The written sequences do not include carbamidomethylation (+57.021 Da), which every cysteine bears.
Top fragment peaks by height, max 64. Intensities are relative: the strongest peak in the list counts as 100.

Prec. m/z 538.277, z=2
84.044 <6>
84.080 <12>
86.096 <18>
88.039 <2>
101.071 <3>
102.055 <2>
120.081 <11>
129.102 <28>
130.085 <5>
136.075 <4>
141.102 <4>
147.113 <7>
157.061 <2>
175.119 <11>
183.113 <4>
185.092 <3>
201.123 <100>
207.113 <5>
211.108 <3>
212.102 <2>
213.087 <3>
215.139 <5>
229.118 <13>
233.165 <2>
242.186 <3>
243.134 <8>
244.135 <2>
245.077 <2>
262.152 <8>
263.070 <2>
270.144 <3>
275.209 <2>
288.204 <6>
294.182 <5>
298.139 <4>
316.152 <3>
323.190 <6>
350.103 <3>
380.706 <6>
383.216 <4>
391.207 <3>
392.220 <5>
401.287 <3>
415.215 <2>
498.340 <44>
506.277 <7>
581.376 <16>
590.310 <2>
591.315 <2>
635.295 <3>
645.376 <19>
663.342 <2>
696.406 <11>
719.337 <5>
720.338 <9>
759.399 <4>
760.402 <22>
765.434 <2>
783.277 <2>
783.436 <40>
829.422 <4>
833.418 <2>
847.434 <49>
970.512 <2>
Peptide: DLSDM[+15.9949]PLLR
Probability: 99%
Explained intensity: 67%
Backbone bonds with an ion: 7 of 8
Taxon: Pisum sativum
Residues the ladder does not order: D1-L2
Peak identities:
  86.096 Imm-L/I
  88.039 a1
  175.119 y1
  201.123 a2
  211.108 b2-H2O
  229.118 b2
  263.070 DM[+15.9949] internal
  288.204 y2
  298.139 b3-H2O
  316.152 b3
  323.190 y5^2
  350.103 SDM[+15.9949] internal
  380.706 y6^2
  401.287 y3
  415.215 y7-H2O^2
  498.340 y4
  506.277 parent-CH4SO^2
  581.376 y5-CH4SO
  645.376 y5
  696.406 y6-CH4SO
  760.402 y6
  783.436 y7-CH4SO
  829.422 y7-H2O
  847.434 y7

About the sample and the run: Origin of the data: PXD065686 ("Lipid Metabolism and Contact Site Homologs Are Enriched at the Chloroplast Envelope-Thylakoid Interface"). Material from Lathyrus oleraceus was analysed. Sample conditions: material: chloroplast membrane fraction; extract: sucrose gradient membrane fraction, in-gel tryptic digest. The digest was prepared with trypsin. What were the spectra measured on? Orbitrap Eclipse.